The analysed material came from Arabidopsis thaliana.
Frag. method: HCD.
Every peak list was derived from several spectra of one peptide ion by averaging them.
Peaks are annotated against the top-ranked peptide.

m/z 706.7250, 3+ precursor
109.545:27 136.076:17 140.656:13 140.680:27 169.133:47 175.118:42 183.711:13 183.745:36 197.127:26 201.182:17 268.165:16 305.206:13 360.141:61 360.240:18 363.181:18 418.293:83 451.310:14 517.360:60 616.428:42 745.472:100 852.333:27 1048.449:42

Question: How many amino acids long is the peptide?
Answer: Its length is 16 residues.

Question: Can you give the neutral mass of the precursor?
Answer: 2117.153 Da, from (m/z − 1.00728) × 3.

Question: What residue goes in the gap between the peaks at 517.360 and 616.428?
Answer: Gap: 99.068 | Match: valine (V) | Residue mass: 99.068

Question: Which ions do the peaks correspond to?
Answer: 175.12 -> y1, 363.18 -> y3, 852.33 -> y7, 1048.45 -> y9, 418.29 -> b1, 517.36 -> b2, 616.43 -> b3, 745.47 -> b4, 169.13 -> internal-VP-CO, 197.13 -> internal-VP, 268.17 -> internal-PVA, 305.21 -> whole tag

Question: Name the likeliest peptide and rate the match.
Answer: [iTRAQ8plex]-IVVELIVPVAC[Carbamidomethyl]EQ[Deamidated]GMR
Reliability: 99%
Competing matches: none in contention

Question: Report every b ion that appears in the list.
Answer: b1, b2, b3 and b4.